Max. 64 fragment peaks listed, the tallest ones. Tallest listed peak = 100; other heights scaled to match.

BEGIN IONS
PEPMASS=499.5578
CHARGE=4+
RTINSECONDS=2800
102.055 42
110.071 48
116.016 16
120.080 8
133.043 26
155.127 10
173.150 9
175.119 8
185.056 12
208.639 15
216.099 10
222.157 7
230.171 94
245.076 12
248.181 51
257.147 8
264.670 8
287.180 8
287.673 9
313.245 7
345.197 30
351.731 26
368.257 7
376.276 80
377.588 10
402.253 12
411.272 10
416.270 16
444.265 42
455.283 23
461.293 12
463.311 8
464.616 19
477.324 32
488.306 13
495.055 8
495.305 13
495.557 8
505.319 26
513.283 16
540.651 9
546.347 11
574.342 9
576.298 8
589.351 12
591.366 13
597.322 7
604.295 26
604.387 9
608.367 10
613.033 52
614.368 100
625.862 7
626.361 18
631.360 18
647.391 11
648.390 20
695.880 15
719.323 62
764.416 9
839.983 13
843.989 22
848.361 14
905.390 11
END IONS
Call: (tmt)-K(tmt)DK(tmt)ATC(cam)VEK(tmt) 98%
Chemical formula: C76[13C]16H159N17[15N]4O24S; Calculated monoisotopic mass: 1994.2006 Da; Error: +0.8 ppm; Share of listed intensity explained: 30%; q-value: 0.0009; Protein: Serotransferrin (TF, Q29443); Neutral mass: 1994.202 Da; Residues whose order the peaks leave open: K1-D2, K3-A4
Ion assignments: 376.276 y(1), 505.319 y(2), 604.387 y(3), 764.416 y(4), 647.391 y(7)²⁺, 351.731 b(2)²⁺, 377.588 b(4)³⁺, 411.272 b(5)³⁺, 464.616 b(6)³⁺, 540.651 b(8)³⁺, 495.055 precursor-H2O⁴⁺, 495.305 precursor-NH3⁴⁺, 102.055 Imm-E, 133.043 Imm-C(cam), 230.171 tag ion, 495.557 precursor-NH3⁴⁺ 13C
Likely interfering peptide: (tmt)-DVC(cam)DEGNTK(tmt)/3 at m/z 499.25, with 444.265 b(2), 477.324 y(2), 591.366 y(3), 604.295 b(3), 648.390 y(4), 719.323 b(4), 848.361 b(5), 905.390 b(6)

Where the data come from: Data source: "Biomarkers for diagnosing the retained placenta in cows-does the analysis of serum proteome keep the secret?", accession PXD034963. Sample from Bos taurus. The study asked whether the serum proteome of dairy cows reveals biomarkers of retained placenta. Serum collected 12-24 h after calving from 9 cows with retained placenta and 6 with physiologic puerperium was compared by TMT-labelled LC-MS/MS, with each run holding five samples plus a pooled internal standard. Conditions of this sample: material: serum; time: 12-24 h after calving; mixed groups: retained placenta and physiologic puerperium samples plus pooled internal standard. Protease for the digest: trypsin. MS/MS acquired on Q Exactive.